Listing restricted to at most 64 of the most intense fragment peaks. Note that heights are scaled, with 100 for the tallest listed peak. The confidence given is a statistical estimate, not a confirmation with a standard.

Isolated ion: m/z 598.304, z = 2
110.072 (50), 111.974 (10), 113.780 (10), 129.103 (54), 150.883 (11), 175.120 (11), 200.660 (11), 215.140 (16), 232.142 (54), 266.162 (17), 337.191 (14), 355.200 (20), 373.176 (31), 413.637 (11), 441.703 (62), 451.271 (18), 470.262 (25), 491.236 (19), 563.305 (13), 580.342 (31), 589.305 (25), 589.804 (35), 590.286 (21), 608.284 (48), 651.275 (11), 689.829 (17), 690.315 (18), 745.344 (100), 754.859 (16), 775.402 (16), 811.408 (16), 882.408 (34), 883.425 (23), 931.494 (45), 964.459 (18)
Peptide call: LTVHHFNDGR 99%
Mods: none
Monoisotopic mass: 1194.5894 Da
Protein's organism: Acididesulfobacillus acetoxydans
Measured neutral mass: 1194.593 Da
Interpreted peaks: 110.072 = immonium H, 175.120 = y1, 215.140 = b2, 232.142 = y2, 373.176 = y6^2+, 441.703 = y7^2+, 451.271 = b4, 491.236 = y8^2+, 589.305 = parent-H2O^2+, 589.804 = parent-NH3^2+, 608.284 = y5, 745.344 = y6, 882.408 = y7, 964.459 = b8

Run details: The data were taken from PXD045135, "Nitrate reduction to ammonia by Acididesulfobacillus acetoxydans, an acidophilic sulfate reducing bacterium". The biological material was derived from Acididesulfobacillus acetoxydans. Recorded for this sample: strain: DSM 29876; material: cells; medium: anoxic basal medium with glycerol and yeast extract; time: mid-exponential phase; treatment: sulfate as electron acceptor (20 mM sulfate). Digestion was done with trypsin. Acquired on Orbitrap Exploris 480 with HCD.